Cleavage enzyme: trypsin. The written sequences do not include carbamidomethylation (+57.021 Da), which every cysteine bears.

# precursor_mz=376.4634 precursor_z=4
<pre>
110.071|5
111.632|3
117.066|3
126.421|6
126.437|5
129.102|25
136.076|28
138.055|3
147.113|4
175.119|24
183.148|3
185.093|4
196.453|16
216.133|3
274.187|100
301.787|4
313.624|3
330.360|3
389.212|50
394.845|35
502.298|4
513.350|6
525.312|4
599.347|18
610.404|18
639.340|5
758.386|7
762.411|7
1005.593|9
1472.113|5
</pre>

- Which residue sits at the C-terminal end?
  Arginine (R)

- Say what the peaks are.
  y1 = 175.119; y2 = 274.187; y3 = 389.212; y4 = 502.298; y5 = 599.347; y6 = 762.411; y11 2+ = 639.340; internal SK = 216.133; Y immonium = 136.076

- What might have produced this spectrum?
  KPDGSKKYPLDVR
Confidence: high, 99%

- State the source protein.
  Glucose-methanol-choline oxidoreductase N-terminal domain-containing protein (SMACR_05626, A0A8S8ZNN4), residues 280 to 292.

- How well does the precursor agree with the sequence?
  A theoretical m/z of 376.4636 puts the error at -0.5 ppm.

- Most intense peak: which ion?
  The signal at m/z 274.187 corresponds to y2, namely the last 2 residues (VR), charge 1+.